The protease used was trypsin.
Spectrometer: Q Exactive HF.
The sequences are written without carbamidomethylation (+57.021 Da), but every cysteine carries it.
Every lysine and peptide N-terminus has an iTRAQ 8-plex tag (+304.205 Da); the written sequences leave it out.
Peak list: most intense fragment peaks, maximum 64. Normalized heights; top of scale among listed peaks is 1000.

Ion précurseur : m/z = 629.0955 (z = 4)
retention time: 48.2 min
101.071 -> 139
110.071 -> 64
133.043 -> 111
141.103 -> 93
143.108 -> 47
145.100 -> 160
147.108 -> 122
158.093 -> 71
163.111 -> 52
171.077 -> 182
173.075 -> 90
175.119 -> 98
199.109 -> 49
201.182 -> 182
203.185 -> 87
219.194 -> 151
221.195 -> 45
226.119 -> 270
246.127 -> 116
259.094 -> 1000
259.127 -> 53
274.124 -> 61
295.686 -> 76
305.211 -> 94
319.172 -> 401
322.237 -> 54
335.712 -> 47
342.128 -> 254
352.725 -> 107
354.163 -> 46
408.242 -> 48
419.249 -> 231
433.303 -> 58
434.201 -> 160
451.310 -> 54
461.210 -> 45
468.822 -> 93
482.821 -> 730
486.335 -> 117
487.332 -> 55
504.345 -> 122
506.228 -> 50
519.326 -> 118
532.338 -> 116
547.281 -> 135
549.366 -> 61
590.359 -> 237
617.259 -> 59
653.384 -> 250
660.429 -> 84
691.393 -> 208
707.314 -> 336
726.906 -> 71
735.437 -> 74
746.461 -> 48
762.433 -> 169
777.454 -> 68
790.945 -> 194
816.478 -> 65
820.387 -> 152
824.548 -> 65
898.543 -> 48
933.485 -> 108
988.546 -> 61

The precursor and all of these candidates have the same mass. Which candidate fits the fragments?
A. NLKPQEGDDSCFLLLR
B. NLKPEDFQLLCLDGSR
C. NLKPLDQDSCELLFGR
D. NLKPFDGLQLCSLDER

Answer: B
b and y ions matched: 4 for A, 14 for B, 4 for C and 4 for D.

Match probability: 0.99
Fragment matches: b3++ at 482.82 | y3 at 319.17 | y6 at 707.31 | internal PED at 342.13 | b6++ at 653.38 | b1 at 419.25 | b8++ at 790.95 | y4 at 434.20 | y7 at 820.39 | Q immonium at 101.07 | y5 at 547.28 | a2 at 504.35 | b2 at 532.34 | C(cam) immonium at 133.04 | y8 at 933.49 | y1 at 175.12 | tag ion at 305.21 | y1-NH3 at 158.09 | b7++ at 726.91 | internal PEDFQ at 617.26 | y6++ at 354.16